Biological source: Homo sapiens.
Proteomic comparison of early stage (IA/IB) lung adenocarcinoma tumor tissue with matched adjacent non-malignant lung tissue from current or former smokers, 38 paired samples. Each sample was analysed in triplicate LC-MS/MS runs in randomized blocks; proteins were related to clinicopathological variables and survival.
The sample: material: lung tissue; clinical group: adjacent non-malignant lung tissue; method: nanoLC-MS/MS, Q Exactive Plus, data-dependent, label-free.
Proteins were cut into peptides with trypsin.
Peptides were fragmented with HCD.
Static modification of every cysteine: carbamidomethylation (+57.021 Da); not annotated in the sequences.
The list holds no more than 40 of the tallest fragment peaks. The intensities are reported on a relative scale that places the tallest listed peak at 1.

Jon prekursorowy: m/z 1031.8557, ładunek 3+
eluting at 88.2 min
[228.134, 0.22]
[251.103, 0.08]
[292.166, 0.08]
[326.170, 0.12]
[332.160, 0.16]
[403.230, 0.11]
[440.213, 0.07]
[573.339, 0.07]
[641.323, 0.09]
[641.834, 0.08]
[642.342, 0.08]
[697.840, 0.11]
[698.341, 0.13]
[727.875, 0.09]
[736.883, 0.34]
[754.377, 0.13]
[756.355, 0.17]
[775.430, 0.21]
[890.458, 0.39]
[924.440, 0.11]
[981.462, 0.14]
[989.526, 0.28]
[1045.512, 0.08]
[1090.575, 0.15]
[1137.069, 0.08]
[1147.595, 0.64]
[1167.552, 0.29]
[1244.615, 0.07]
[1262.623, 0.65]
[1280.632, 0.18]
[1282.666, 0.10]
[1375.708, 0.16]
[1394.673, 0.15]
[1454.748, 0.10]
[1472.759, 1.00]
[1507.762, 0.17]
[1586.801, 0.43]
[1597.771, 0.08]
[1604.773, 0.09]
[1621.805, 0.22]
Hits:
#1 YSVYKDPAGWLNINPIN[Deamidated]GTVDTTAVLDR (0.99)
Mods: deamidation on N17
Monoisotopic mass: 3092.5455 Da
Precursor mass error: -0.1 ppm
Intensity explained: 94%
Bond coverage: 19 of 27
Species: Homo sapiens
Neutral mass: 3092.545 Da
Order not fixed by the main ion series: Y1-S2, V3-K5, P7-A8, A24-V25, L26-R28
Annotated peaks:
- y14, 1472.759
- y12, 1262.623
- y11, 1147.595
- y15, 1586.801
- y8, 890.458
- y14 2+, 736.883
- b10, 1167.552
- y9, 989.526
- b14, 1621.805
- int. LN, 228.134
- y7, 775.430
- b11, 1280.632
- b6, 756.355
- b13, 1507.762
- y13, 1375.708
- b3-H2O, 332.160
- b12, 1394.673
- y10, 1090.575
- b9, 981.462
- b12 2+ isotope, 698.341
- b13 2+, 754.377
- int. PIN[Deamidated], 326.170
- b12 2+, 697.840
- y3, 403.230
- b8, 924.440
- y14-H2O, 1454.748
- b5, 641.323
- y14-H2O 2+, 727.875
- b14-NH3, 1604.773
- b2, 251.103
- int. YK, 292.166
- y5, 573.339
- y12-H2O, 1244.615
- int. NPIN[Deamidated], 440.213